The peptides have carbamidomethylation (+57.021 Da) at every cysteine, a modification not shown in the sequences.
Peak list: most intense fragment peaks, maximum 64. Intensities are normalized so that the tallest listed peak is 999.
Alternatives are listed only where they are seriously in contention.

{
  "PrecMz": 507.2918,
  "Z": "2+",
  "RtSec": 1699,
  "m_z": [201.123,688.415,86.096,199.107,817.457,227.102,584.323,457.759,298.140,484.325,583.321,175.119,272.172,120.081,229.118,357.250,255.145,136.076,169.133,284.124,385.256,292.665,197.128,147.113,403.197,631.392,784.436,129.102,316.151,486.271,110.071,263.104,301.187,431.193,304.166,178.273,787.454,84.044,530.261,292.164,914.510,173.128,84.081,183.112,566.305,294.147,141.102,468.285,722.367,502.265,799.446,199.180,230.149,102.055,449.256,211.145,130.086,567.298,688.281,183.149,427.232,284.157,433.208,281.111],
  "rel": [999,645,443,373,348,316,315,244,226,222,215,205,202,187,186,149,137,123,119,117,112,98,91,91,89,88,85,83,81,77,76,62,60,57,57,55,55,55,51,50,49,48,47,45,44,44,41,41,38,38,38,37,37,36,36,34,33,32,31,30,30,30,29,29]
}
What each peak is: 175.119 [y1 +R] | 272.172 [y2 +P] | 385.256 [y3 +I] | 484.325 [y4 +V] | 631.392 [y5 +F] | 688.415 [y6 +G] | 817.457 [y7 +E] | 914.510 [y8 +P] | 457.759 [y8 2+] | 197.128 [b2 +VP] | 530.261 [b5 +EGF] | 255.145 [y2-NH3] | 799.446 [y7-H2O] | 169.133 [a2] | 502.265 [a5] | 284.124 [int(PEG)] | 304.166 [int(GFV)] | 431.193 [int(PEGF)] | 433.208 [int(EGFV)] | 84.044 [Imm-E-H2O] | 86.096 [Imm-L/I] | 102.055 [Imm-E] | 120.081 [Imm-F]
Potential peptides:
1) VPEGFVIPR 99%
Modifications: none; Elemental formula: C48H76N12O12; Intensity explained: 44%; Bond coverage: 8 of 8; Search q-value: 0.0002; Taxon: Homo sapiens

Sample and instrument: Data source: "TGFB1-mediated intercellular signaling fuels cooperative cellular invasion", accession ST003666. Derived from Homo sapiens. Sample conditions: material: conditioned medium; strain: leader subpopulation. Enzyme used for proteolysis: trypsin. Note that the data were acquired on Thermo Orbitrap Fusion Lumos Tribrid with HCD fragmentation.